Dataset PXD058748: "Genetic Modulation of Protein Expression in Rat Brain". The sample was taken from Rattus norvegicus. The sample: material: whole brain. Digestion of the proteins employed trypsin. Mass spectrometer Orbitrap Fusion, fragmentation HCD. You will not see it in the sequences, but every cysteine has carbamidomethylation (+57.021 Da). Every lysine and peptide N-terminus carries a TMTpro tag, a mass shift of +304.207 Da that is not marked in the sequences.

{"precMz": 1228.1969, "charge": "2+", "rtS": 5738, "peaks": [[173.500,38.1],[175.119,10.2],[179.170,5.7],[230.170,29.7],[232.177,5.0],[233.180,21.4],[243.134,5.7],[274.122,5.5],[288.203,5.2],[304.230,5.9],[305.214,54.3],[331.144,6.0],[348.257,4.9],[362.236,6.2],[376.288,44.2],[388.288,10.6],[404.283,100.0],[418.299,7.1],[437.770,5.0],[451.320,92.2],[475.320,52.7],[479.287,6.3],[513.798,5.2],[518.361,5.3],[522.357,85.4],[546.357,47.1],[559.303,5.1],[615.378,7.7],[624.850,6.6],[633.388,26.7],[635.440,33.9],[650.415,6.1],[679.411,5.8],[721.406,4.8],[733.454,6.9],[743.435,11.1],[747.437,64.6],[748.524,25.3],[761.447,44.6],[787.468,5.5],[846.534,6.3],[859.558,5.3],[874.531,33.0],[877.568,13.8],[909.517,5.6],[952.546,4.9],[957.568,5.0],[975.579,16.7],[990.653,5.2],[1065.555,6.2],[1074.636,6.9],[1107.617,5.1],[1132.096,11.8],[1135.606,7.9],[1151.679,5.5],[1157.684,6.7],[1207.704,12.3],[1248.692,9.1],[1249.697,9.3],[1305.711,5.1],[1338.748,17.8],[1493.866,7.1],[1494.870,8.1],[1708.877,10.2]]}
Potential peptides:
1. VAASQLTCLGCLELIAK [near certain, 99%]
Elemental formula: C95[13C]14H189N23[15N]4O31S2
Theoretical neutral mass: 2454.3835 Da
Matched intensity: 69%
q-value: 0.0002
From protein: UDP-N-acetylglucosamine--peptide N-acetylglucosaminyltransferase 110 kDa subunit (Ogt, P56558)
Location: 945-961
Species: Rattus norvegicus
Observed mass: 2454.379 Da
Order taken from the database: none
Ions assigned: 451.320 y1, 522.357 y2, 635.440 y3, 748.524 y4, 877.568 y5, 990.653 y6, 1207.704 y8, 404.283 b1, 475.320 b2, 546.357 b3, 633.388 b4, 761.447 b5, 874.531 b6, 975.579 b7, 1135.606 b8, 1248.692 b9, 1305.711 b10, 859.558 y5-H2O, 615.378 b4-H2O, 743.435 b5-H2O, 957.568 b7-H2O, 376.288 a1, 518.361 a3, 733.454 a5, 846.534 a6, 1107.617 a8, 243.134 int. LE, 274.122 int. CL, 331.144 int. CLG, 305.214 cleaved tag, 1249.697 b9 13C